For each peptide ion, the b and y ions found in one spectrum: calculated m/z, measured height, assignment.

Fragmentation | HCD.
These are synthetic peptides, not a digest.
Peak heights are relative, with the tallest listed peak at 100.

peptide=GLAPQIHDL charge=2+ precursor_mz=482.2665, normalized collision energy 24
132.102	2	y(1)
171.113	54	b(2)
242.150	27	b(3)
247.129	2	y(2)
339.203	2	b(4)
361.695	100	y(6)++
384.188	9	y(3)
397.214	47	y(7)++
497.272	6	y(4)
625.330	5	y(5)
717.404	1	b(7)
722.383	97	y(6)
793.420	32	y(7)

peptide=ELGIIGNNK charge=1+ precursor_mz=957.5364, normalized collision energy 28
261.156	11	y(2)
300.155	19	b(3)
375.199	20	y(3)
413.239	27	b(4)
432.220	100	y(4)
545.304	72	y(5)
658.388	11	y(6)
715.410	37	y(7)
811.431	8	b(8)
828.494	11	y(8)

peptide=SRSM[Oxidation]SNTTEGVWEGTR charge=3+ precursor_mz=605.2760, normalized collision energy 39
175.119	29	y(1)
239.608	2	b(4)++
244.140	7	b(2)
276.167	5	y(2)
324.659	2	y(5)++
331.172	4	b(3)
333.188	65	y(3)
340.145	1	b(6)++
390.669	6	b(7)++
462.231	49	y(4)
478.208	17	b(4)
565.240	10	b(5)
648.310	100	y(5)
679.283	21	b(6)
747.378	14	y(6)
780.331	11	b(7)
804.400	65	y(7)
881.378	3	b(8)
933.442	34	y(8)
1010.421	4	b(9)
1034.490	9	y(9)
1067.442	13	b(10)
1135.538	2	y(10)
1166.511	2	b(11)

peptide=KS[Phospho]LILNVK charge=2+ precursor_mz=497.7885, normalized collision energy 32
147.113	100	y(1)
246.181	46	y(2)
296.101	18	b(2)
360.224	59	y(3)
473.308	85	y(4)
522.269	8	b(4)
586.392	56	y(5)
699.476	80	y(6)
749.396	21	b(6)
848.464	5	b(7)
866.475	26	y(7)

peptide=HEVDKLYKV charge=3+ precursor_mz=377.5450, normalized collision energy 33
118.086	18	y(1)
246.181	43	y(2)
261.668	2	y(4)++
267.109	100	b(2)
361.695	8	b(6)++
366.177	30	b(3)
409.245	20	y(3)
443.227	6	b(7)++
481.204	46	b(4)
507.274	5	b(8)++
522.329	8	y(4)
609.299	18	b(5)
722.383	6	b(6)
765.451	7	y(6)
885.446	2	b(7)

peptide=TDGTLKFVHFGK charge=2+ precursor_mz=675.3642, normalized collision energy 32
147.113	23	y(1)
204.134	71	y(2)
217.082	38	b(2)
274.103	26	b(3)
351.203	100	y(3)
375.151	27	b(4)
431.750	4	y(7)++
488.262	49	y(4)
500.267	30	b(9)++
538.816	7	y(9)++
567.327	58	y(10)++
573.801	6	b(10)++
587.330	22	y(5)
602.311	11	b(11)++
616.330	9	b(6)
624.840	15	y(11)++
734.398	51	y(6)
763.398	15	b(7)
862.493	62	y(7)
975.577	20	y(8)
999.526	24	b(9)
1076.625	3	y(9)
1133.647	11	y(10)
1146.594	9	b(10)
1203.616	3	b(11)
1248.674	1	y(11)